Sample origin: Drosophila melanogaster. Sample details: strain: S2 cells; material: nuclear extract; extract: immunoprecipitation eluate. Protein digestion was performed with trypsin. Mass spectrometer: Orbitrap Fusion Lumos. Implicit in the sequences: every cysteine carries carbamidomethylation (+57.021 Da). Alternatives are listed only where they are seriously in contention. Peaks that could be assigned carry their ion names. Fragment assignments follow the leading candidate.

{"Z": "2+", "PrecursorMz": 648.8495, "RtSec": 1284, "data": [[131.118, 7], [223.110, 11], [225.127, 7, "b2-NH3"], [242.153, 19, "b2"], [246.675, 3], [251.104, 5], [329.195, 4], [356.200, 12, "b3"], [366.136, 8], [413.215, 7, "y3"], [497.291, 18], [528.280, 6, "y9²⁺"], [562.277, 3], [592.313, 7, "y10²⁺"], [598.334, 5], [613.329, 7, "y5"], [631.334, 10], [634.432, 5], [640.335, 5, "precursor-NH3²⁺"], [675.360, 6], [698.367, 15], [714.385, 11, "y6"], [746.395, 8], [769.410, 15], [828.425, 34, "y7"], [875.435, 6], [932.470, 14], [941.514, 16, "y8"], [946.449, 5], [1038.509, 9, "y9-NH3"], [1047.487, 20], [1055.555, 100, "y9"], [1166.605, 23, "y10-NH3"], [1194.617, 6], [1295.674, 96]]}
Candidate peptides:
1) LQNLNTSLHEK [99%]
Molecular formula: C55H93N17O19; Calculated mass: 1295.6834 Da; Precursor mass error: +0.8 ppm; Explained intensity: 49%; Bonds covered: 7 of 10; Protein: E3 ubiquitin-protein ligase Bre1 (Bre1, Q9VRP9); Observed mass: 1295.684 Da
Apparently also in the isolation window: SYDYASNPAPGR [z=2] - b2 251.104, y3 329.195, y7 698.367, y9 932.470, y10 1047.487